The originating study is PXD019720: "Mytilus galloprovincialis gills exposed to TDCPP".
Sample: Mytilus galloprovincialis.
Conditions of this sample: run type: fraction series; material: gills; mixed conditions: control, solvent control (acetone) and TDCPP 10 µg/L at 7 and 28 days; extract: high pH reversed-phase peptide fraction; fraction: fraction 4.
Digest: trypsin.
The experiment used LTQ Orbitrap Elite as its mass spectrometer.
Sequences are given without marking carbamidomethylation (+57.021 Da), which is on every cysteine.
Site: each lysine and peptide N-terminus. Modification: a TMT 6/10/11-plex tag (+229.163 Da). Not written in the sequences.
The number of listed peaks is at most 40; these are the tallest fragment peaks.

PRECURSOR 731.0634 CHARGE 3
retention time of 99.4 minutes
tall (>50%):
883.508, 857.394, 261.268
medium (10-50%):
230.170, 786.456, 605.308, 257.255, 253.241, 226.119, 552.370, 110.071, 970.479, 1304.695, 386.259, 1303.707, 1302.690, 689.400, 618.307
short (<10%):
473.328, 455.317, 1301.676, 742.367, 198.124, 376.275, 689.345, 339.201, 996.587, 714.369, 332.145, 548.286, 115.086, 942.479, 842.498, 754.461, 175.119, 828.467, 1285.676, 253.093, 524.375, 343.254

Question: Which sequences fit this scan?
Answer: SSGSGHDLPQLPPKPSE (99%)

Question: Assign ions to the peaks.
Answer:
  883.508 y6
  857.394 b7
  230.170 whole tag
  786.456 y5
  605.308 b5
  226.119 int. PQ
  552.370 int. PPK
  110.071 immonium H
  970.479 b8
  689.400 y4
  455.317 int. PK
  742.367 b6
  198.124 int. PQ-CO
  339.201 int. LPQ
  996.587 y7
  714.369 a6
  332.145 y3
  548.286 b4
  942.479 a8
  253.093 int. HD

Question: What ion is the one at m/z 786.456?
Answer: The annotation at m/z 786.456 is y5, which stands for the last 5 residues (PKPSE), charge 1+.

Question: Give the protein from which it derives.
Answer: Uncharacterized protein (AM593_04984, A0A3R5Q1G5), residues 128 to 144 (shared; other genes: 1).